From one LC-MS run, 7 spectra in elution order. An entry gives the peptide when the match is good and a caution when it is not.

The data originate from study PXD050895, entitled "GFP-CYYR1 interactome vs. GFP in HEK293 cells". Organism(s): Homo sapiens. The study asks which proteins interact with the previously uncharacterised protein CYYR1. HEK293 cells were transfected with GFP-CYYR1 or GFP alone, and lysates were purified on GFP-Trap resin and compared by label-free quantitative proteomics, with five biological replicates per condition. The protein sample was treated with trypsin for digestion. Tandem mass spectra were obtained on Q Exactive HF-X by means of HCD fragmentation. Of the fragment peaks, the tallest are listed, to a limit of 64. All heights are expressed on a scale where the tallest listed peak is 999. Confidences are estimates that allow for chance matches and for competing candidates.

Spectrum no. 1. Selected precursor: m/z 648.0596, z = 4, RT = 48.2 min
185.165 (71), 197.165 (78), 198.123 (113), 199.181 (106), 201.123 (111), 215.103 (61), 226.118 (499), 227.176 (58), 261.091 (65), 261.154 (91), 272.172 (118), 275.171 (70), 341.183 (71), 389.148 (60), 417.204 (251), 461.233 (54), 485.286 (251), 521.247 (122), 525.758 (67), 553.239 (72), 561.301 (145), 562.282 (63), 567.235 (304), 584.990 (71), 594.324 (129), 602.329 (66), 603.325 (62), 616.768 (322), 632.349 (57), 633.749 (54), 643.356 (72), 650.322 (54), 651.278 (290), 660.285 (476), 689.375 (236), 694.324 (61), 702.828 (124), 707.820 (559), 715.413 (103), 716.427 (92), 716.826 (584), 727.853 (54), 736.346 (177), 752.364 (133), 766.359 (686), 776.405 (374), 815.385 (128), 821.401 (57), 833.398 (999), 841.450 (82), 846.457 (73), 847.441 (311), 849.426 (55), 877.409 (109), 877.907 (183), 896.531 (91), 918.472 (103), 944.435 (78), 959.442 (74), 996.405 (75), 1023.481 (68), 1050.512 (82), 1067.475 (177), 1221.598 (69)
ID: RENFC(cys)NIHVSLVPQPSSTGEQK (moderate)
Neutral mass: 2588.209 Da
Explained peaks:
* 275.17 = y2
* 461.23 = y4
* 562.28 = y5
* 736.35 = y7
* 833.40 = y8
* 417.20 = y8^2
* 996.41 = b7
* 567.24 = b8^2
* 616.77 = b9^2
* 660.29 = b10^2
* 716.83 = b11^2
* 766.36 = b12^2
* 815.39 = y8-H2O
* 944.44 = y9-NH3
* 521.25 = y10-NH3^2
* 651.28 = b10-H2O^2
* 707.82 = b11-H2O^2
* 198.12 = internal PQ-CO
* 201.12 = internal SL
* 226.12 = internal PQ

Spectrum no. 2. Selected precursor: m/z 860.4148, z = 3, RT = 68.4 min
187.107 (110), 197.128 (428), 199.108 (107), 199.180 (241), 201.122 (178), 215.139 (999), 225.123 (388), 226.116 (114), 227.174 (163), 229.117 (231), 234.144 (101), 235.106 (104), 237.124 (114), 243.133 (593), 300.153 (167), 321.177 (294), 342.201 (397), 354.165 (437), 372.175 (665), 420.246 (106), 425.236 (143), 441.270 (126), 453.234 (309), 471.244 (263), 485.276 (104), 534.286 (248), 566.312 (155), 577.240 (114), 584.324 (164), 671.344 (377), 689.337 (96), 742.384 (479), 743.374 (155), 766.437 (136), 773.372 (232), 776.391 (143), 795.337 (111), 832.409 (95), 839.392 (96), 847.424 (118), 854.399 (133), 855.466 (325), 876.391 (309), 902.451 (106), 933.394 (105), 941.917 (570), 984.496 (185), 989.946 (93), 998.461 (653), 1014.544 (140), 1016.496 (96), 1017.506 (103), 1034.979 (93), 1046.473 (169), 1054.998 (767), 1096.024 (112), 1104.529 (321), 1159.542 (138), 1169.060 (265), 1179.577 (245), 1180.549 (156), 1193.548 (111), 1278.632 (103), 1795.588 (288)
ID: ELEVLLM(ox)CNKS(-h2o)YCAEIAHNVSSK (moderate); ELEVLLM(ox)CNKSYCAE(-h2o)IAHNVSSK (very weak)
Too few site-determining ions to place the modification firmly.
Neutral mass: 2578.223 Da
Explained peaks under the best match:
* 234.14 = y2
* 321.18 = y3
* 420.25 = y4
* 534.29 = y5
* 671.34 = y6
* 742.38 = y7
* 855.47 = y8
* 984.50 = y9
* 941.92 = y17^2
* 998.46 = y18^2
* 1055.00 = y19^2
* 1104.53 = y20^2
* 1169.06 = y21^2
* 243.13 = b2
* 372.18 = b3
* 471.24 = b4
* 584.32 = b5
* 933.39 = y17-NH3^2
* 989.95 = y18-NH3^2
* 1046.47 = y19-NH3^2
* 1096.02 = y20-NH3^2
* 225.12 = b2-H2O
* 354.17 = b3-H2O
* 453.23 = b4-H2O
* 566.31 = b5-H2O
* 215.14 = a2
* 854.40 = p-H2O^3
* 187.11 = internal VS
* 199.18 = internal LL-CO
* 201.12 = internal EV-CO
* 227.17 = internal LL
* 229.12 = internal EV
* 342.20 = internal LEV

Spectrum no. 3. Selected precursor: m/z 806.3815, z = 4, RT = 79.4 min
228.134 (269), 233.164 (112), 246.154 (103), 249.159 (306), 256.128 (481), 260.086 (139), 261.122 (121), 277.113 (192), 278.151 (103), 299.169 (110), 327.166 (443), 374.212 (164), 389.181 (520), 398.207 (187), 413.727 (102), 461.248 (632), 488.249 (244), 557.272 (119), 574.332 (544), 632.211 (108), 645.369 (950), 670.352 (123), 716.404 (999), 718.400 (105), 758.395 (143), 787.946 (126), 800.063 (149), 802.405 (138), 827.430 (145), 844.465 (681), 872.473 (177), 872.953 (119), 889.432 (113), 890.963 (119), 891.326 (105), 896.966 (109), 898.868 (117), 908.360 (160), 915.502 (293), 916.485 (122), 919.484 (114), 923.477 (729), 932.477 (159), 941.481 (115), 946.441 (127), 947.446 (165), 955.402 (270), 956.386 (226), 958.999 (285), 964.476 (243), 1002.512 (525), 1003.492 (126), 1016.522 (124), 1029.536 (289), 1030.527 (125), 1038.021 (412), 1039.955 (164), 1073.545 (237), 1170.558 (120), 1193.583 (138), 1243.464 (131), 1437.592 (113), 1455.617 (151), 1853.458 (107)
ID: IYCVACQELDSDVDKDNPALN(deam)AQAALSQAR (very weak); IYCVACQELDSDVDKDN(deam)PALNAQAALSQAR (very weak); IYCVACQ(deam)ELDSDVDKDNPALNAQAALSQAR (very weak); IYCVACQELDSDVDKDNPALNAQAALSQAR selected as M+1 (very weak)
The extra dalton could be deamidation or an isotope peak.
Neutral mass: 3221.497 Da
Explained peaks under the best match:
* 246.15 = y2
* 374.21 = y3
* 461.25 = y4
* 574.33 = y5
* 645.37 = y6
* 716.40 = y7
* 844.47 = y8
* 915.50 = y9
* 1030.53 = y10
* 413.73 = y8-H2O^2
* 249.16 = a2

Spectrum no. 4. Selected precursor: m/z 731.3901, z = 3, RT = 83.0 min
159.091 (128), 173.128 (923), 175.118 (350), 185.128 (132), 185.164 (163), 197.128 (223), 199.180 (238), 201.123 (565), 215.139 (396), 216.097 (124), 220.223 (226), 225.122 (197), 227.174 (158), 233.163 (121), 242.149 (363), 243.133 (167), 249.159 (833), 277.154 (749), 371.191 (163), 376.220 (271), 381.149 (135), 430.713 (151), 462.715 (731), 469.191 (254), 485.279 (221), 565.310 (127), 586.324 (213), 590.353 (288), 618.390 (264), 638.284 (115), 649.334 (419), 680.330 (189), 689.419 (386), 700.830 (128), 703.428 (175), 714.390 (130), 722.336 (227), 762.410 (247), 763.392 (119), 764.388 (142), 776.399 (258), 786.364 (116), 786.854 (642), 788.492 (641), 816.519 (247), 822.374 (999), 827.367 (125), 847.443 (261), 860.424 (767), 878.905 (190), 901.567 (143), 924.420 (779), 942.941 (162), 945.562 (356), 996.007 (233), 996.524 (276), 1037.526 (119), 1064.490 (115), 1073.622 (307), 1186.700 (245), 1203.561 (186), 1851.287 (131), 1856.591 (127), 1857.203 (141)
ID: TVMVGDRLDTDILLGATCGLK selected as M+1 (weak)
Neutral mass: 2191.148 Da (M+1 peak)
Explained peaks:
* 649.33 = y7
* 762.41 = y8
* 996.01 = y19^2
* 201.12 = b2
* 1203.56 = b11
* 371.19 = b7-H2O^2
* 763.39 = b14-NH3^2
* 173.13 = a2

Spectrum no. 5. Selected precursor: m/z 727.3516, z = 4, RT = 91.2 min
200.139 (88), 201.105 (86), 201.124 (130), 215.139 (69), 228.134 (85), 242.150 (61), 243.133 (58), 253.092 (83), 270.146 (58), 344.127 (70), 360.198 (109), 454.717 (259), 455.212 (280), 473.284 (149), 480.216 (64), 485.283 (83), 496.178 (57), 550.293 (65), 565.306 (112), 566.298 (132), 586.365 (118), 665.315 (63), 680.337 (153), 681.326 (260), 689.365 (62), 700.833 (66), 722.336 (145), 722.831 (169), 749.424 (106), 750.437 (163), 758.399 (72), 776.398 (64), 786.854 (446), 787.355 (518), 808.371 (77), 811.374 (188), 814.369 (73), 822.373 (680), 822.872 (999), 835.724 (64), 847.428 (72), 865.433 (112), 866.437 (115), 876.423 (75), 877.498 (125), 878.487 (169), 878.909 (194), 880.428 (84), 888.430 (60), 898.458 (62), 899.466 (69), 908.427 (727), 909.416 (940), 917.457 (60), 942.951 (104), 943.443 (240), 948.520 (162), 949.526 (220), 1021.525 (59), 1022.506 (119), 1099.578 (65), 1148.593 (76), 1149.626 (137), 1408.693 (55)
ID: DQHDTFFLRDPAEALQLPMDYVQR selected as M+1 (moderate); DQHDTFFLRDPAEALQ(deam)LPMDYVQR (very weak)
Neutral mass: 2905.377 Da (M+1 peak)
Explained peaks under the best match:
* 565.31 = y4
* 680.34 = y5
* 811.37 = y6
* 908.43 = y7
* 454.72 = y7^2
* 496.18 = b4
* 722.34 = b12^2
* 786.85 = b13^2
* 822.37 = b14^2
* 878.91 = b15^2
* 942.95 = b16^2
* 344.13 = internal PMD
* 722.83 = b12^2 13C
* 787.36 = b13^2 13C
* 822.87 = b14^2 13C

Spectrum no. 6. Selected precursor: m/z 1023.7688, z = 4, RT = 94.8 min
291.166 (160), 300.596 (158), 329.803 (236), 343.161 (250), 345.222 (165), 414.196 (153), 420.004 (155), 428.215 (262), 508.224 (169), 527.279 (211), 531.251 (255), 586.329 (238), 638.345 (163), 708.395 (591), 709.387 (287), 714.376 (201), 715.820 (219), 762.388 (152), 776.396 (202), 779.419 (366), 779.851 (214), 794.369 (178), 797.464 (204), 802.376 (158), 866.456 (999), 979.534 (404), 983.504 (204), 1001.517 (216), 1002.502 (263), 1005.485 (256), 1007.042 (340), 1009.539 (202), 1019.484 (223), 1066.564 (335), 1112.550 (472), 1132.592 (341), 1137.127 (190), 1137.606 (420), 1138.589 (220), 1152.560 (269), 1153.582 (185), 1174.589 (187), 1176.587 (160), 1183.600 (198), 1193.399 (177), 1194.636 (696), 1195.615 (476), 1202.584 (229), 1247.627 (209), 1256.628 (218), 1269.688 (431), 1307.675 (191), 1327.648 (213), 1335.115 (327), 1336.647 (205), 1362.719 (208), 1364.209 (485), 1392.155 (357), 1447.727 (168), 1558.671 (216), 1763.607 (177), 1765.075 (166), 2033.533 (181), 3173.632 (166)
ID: NM(ox)SYQGFTKDN(deam)GVVPVVKELMGEEILGASLSAPLTSYK selected as M+2 (moderate); N(deam)M(ox)SYQGFTKDNGVVPVVKELMGEEILGASLSAPLTSYK selected as M+2 (very weak)
Neutral mass: 4091.046 Da (M+2 peak)
Explained peaks under the best match:
* 708.40 = y6
* 779.42 = y7
* 866.46 = y8
* 979.53 = y9
* 1066.56 = y10
* 1137.61 = y11
* 1194.64 = y12
* 1558.67 = b14
* 779.85 = b14^2
* 1112.55 = b20^2
* 1392.16 = b25^2
* 762.39 = y7-NH3
* 1307.68 = y25-NH3^2

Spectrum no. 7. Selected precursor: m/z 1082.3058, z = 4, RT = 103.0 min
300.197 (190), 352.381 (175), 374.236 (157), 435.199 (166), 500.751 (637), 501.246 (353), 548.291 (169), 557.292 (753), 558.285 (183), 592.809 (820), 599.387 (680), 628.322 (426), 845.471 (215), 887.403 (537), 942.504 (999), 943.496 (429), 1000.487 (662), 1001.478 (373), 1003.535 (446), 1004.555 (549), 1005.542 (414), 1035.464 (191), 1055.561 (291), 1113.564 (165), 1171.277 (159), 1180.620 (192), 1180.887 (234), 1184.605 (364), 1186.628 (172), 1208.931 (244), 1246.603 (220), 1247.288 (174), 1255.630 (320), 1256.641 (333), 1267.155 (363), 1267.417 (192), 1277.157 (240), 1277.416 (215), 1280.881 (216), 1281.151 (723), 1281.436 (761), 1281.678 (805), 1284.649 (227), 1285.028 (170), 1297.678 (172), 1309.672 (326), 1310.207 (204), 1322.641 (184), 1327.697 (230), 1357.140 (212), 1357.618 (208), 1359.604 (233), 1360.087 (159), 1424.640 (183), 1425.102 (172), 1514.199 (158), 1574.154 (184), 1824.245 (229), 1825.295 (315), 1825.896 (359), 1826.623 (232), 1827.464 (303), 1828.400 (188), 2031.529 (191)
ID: SENLENTVIIPDIKLHSNPSAFNIYCNVRHCVLEWQK selected as M+2 (weak); SENLENTVIIPDIKLHSNPSAFNIYCN(deam)VRHCVLEWQK selected as M+1 (very weak)
The extra dalton could be deamidation or an isotope peak.
Neutral mass: 4325.194 Da (M+2 peak)
Explained peaks under the best match:
* 1297.68 = y10
* 887.40 = b8
* 1000.49 = b9
* 1113.56 = b10
* 1180.62 = y9-H2O
* 943.50 = b17-H2O^2